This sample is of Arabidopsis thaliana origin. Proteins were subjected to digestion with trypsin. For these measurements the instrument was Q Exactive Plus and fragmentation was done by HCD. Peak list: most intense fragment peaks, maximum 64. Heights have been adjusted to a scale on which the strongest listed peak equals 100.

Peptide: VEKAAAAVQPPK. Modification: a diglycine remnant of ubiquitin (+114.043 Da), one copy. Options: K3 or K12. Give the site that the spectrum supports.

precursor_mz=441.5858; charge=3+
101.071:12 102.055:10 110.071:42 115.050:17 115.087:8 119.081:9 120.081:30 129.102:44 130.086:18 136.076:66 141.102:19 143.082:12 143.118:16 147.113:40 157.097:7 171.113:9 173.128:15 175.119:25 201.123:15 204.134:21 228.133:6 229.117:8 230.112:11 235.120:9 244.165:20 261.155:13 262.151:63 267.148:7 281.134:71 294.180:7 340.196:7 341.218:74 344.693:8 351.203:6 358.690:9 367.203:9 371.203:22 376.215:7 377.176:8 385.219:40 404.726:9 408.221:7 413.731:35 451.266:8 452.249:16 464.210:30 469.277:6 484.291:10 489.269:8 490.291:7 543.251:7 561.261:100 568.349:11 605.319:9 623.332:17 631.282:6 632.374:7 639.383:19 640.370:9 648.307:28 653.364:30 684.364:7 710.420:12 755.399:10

K3 bears the modification, and the peptide is VEK[GG]AAAAVQPPK. Ion(s) y1 at 147.113, y2 at 244.165 and y3 at 341.218: match for K3, no match for K12.

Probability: 99%
Peak assignments: y1 +K 147.113, y2 +P 244.165, y3 +P 341.218, y3 2+ 171.113, y4 +Q 469.277, y5 +V 568.349, y6 +A 639.383, y7 +A 710.420, b2 +VE 229.117, b6 684.364, b7 +A 755.399, y1-H2O 129.102, y1-NH3 130.086, y4-H2O 451.266, y4-NH3 452.249, a2 201.123, K[GG]AA internal 385.219, imm(Q) 101.071, imm(E) 102.055